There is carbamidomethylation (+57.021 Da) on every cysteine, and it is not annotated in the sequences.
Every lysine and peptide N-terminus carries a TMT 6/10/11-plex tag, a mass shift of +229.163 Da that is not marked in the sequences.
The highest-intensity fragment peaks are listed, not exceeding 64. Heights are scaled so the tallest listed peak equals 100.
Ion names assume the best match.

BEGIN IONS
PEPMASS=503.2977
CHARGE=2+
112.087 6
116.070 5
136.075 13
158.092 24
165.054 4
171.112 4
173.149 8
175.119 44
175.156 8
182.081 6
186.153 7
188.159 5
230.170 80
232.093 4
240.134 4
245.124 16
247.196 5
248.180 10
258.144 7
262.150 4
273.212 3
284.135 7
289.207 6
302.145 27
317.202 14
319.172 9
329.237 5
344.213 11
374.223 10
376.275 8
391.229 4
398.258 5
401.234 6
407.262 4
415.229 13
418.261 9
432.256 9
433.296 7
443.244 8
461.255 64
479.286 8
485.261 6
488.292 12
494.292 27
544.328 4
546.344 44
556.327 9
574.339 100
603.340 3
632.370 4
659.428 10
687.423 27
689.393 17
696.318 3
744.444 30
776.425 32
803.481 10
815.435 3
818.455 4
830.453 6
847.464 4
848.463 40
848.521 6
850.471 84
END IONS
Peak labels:
- 175.12: y1 +R
- 262.15: y2 +S
- 319.17: y3 +G
- 432.26: y4 +I
- 632.37: y6 +SI
- 689.39: y7 +G
- 317.20: b1 +S
- 374.22: b2 +G
- 461.26: b3 +S
- 574.34: b4 +I
- 687.42: b5 +I
- 744.44: b6 +G
- 158.09: y1-NH3
- 245.12: y2-NH3
- 302.15: y3-NH3
- 415.23: y4-NH3
- 443.24: b3-H2O
- 556.33: b4-H2O
- 289.21: a1
- 546.34: a4
- 659.43: a5
- 494.29: p-H2O^2+
- 171.11: internal IG
- 240.13: internal GSI-H2O
- 258.14: internal GSI
- 112.09: R-NH3 immonium
- 230.17: tag ion
Candidate: SGSIIGSR 0.99
Modifications: only the fixed ones
Elemental formula: C39[13C]4H77N12[15N]O14
Share of listed intensity explained: 63%
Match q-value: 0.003
Source protein: Serine/arginine-rich splicing factor 7 (Srsf7, Q8BL97)
Organism: Mus musculus

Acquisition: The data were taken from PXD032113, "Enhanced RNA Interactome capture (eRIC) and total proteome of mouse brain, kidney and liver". Species of origin: Mus musculus. Sample conditions: strain: C57BL/6J; genotype: wild type. The proteins underwent trypsin digestion. Instrument = Orbitrap Fusion Lumos.